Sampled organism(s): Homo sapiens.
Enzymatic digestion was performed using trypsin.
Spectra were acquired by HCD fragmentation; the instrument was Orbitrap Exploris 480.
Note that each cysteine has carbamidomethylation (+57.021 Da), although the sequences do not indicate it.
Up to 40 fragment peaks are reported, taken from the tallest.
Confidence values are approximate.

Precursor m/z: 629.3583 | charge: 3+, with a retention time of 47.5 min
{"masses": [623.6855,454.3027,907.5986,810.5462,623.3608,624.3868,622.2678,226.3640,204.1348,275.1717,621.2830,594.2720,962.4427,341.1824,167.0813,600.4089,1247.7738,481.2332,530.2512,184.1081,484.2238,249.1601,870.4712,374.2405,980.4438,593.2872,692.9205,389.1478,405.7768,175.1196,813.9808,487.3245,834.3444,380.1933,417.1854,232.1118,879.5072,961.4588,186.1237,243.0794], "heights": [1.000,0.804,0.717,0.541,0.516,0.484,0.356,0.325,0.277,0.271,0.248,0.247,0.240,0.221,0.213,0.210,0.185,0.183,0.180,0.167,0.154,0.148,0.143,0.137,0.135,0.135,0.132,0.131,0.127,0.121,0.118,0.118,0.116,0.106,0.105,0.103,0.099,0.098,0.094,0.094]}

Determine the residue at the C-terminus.
The residue is lysine (K).

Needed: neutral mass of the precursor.
The expression (m/z − 1.00728) × 3 evaluates to 1885.053 Da.

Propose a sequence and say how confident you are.
QMELHPDKPPILLVAGK - 99%

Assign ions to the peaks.
y2-H2O 186.12, y2 204.13, a2 232.11, b2-NH3 243.08, y3 275.17, PDK internal 341.18, y4 374.24, ELH internal 380.19, b3 389.15, y8²⁺ 405.78, b7-H2O²⁺ 417.19, y9²⁺ 454.30, b8-H2O²⁺ 481.23, b4-H2O 484.22, y5 487.32, b9-NH3²⁺ 530.25, y6 600.41, b5-H2O 621.28, b5-NH3 622.27, prec-H2O³⁺ 623.36, prec-NH3³⁺ 623.69, y12²⁺ 624.39, y13²⁺ 692.92, y8 810.55, y15²⁺ 813.98, b7-NH3 834.34, y16²⁺ 879.51, y9 907.60, b8-H2O 961.46, b8-NH3 962.44, y12 1247.77

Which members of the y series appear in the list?
y2, y3, y4, y5, y6, y8, y9, y12, y13, y15 and y16.